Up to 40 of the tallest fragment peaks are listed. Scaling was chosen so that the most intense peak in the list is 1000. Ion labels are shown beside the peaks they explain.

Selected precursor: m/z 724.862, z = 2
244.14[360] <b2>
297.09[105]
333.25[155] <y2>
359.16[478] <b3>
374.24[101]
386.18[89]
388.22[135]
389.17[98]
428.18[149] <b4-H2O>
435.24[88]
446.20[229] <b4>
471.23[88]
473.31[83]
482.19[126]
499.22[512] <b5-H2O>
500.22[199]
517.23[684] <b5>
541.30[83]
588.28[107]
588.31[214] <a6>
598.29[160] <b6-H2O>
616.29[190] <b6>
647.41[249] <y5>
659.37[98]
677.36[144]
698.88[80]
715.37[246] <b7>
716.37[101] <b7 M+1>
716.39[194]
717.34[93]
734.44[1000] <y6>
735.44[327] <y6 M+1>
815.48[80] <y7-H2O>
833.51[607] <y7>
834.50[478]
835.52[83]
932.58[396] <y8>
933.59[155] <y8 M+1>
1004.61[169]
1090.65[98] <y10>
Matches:
1) DQDSAVVSSNIK[Carboxymethyl]K	60%
Measured neutral mass: 1447.709 Da

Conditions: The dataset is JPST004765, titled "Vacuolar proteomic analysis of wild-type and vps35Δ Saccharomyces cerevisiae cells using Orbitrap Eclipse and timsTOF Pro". Taxon: Saccharomyces cerevisiae. Experimental condition: strain: BY4741; material: isolated vacuoles; genotype: vps35 deletion; time: stationary phase. Proteins were digested with trypsin. Fragment tolerance: 0.5 m/z.